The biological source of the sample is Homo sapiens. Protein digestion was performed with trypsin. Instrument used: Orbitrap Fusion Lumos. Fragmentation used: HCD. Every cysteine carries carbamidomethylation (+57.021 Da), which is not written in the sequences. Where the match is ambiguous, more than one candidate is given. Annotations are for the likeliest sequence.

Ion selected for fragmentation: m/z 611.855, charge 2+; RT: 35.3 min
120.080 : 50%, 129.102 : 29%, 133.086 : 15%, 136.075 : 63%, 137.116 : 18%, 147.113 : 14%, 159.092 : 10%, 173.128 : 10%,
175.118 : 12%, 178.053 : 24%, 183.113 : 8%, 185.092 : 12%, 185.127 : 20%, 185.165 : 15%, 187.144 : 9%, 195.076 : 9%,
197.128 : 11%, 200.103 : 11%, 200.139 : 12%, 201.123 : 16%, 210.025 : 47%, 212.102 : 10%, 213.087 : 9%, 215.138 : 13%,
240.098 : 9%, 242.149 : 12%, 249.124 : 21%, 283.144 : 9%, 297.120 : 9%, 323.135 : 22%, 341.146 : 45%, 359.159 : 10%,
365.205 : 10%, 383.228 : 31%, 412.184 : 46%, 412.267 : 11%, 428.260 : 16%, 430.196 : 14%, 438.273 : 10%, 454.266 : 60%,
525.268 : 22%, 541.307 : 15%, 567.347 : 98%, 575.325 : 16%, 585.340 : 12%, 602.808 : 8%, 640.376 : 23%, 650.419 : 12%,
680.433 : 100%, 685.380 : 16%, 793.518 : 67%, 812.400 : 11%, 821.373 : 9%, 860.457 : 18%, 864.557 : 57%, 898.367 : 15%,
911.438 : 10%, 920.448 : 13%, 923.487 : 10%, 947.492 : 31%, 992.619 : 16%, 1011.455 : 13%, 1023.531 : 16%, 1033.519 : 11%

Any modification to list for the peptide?
The answer is yes: a heavy SILAC label on R11.

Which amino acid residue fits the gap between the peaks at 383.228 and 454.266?
The residue mass of alanine (A) is 71.037, which matches the gap of 71.038.

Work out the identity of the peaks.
[(185.127, "y1"), (200.103, "internal QA"), (213.087, "b2-H2O"), (341.146, "b3-H2O"), (359.159, "b3"), (383.228, "y3"), (412.184, "b4-H2O"), (430.196, "b4"), (454.266, "y4"), (525.268, "b5-H2O"), (567.347, "y5"), (680.433, "y6"), (793.518, "y7"), (864.557, "y8"), (992.619, "y9")]

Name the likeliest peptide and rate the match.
{"ETQALILAPTR[Label:13C(6)15N(4)]": "confident, 99%"}

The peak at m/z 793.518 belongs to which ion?
What appears at m/z 793.518 is y7, namely the last 7 residues (LILAPTR), charge 1+.